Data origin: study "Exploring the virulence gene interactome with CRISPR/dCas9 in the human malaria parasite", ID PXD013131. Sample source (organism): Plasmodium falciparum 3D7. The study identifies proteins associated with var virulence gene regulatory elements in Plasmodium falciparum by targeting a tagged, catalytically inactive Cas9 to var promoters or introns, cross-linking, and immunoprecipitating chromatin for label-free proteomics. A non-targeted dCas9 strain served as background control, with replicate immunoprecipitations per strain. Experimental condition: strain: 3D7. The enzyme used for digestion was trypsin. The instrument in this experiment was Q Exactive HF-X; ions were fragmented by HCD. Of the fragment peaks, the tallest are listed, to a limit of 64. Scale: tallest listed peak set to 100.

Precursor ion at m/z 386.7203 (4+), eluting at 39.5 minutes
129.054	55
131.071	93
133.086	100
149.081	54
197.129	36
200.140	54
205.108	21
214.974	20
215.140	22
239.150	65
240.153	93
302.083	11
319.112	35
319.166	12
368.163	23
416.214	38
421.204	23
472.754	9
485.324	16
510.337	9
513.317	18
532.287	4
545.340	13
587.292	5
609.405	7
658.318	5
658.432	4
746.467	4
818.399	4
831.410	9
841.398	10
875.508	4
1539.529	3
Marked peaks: 510.337 = y4, 609.405 = y5, 746.467 = y6, 875.508 = y7
Top candidate: GQIEIQEHVHLIK
P(correct): 90%
Could also be: none in contention
Monoisotopic mass: 1542.8518 Da | Precursor mass error: +0.2 ppm | Bonds covered: 4 of 12 | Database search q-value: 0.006 | Species: Plasmodium falciparum | Order not fixed by the main ion series: G1-Q6, H10-K13